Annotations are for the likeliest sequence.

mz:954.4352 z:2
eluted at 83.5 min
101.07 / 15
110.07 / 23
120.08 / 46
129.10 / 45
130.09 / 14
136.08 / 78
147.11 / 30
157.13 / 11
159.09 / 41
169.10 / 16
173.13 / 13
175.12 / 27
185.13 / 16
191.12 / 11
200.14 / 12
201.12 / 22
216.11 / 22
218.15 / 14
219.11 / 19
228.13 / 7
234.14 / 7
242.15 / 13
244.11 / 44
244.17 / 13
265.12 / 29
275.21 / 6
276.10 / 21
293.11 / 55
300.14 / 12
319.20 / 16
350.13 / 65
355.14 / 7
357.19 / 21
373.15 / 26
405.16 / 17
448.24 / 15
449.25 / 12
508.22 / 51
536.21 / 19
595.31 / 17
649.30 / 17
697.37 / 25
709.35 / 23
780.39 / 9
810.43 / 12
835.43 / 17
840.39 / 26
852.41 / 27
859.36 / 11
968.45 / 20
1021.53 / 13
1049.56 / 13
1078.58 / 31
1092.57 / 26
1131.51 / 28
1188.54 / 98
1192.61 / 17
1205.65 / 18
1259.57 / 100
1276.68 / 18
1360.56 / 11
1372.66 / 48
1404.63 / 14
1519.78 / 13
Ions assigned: 147.11 -> y1 +K, 218.15 -> y2 +A, 319.20 -> y3 +T, 448.24 -> y4 +E, 595.31 -> y5 +F, 709.35 -> y6 +N, 840.39 -> y7 +M, 968.45 -> y8 +Q, 1131.51 -> y9 +Y, 1188.54 -> y10 +G, 1259.57 -> y11 +A, 1372.66 -> y12 +L, 293.11 -> b2 +YE, 350.13 -> b3 +G, 536.21 -> b4 +W, 649.30 -> b5 +L, 129.10 -> y1-H2O, 130.09 -> y1-NH3, 200.14 -> y2-H2O, 201.12 -> y2-NH3, 265.12 -> a2, 508.22 -> a4, 157.13 -> internal LA-CO, 185.13 -> internal LA, 216.11 -> internal GW-CO, 242.15 -> internal LAG, 244.11 -> internal GW, 355.14 -> internal EGW-H2O, 357.19 -> internal GWL, 373.15 -> internal EGW, 101.07 -> immonium Q, 120.08 -> immonium F, 136.08 -> immonium Y, 159.09 -> immonium W
Leading candidate: YEGWLAGYQMNFETAK (0.99)
Formula: C88H122N20O26S | Monoisotopic mass: 1906.8560 Da | Share of listed intensity explained: 70% | Cleavages seen: 14 of 15 | From protein: Non-selective voltage-gated ion channel VDAC1 (VDAC1, P21796) | Protein's organism: Homo sapiens | Precursor neutral mass: 1906.856 Da
Likely co-fragmented peptide: GMSIDQALAQLEFNDKK/2 at m/z 954.48, with 275.21 -> y2, 276.10 -> b3, 780.39 -> y6, 1021.53 -> y8, 1092.57 -> y9, 1205.65 -> y10, 1276.68 -> y11, 1519.78 -> y13

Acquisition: Sample from Homo sapiens. Recorded for this sample: material: kidney tissue; method: LC-MS/MS, Q Exactive HF. Peptide fragmentation: HCD.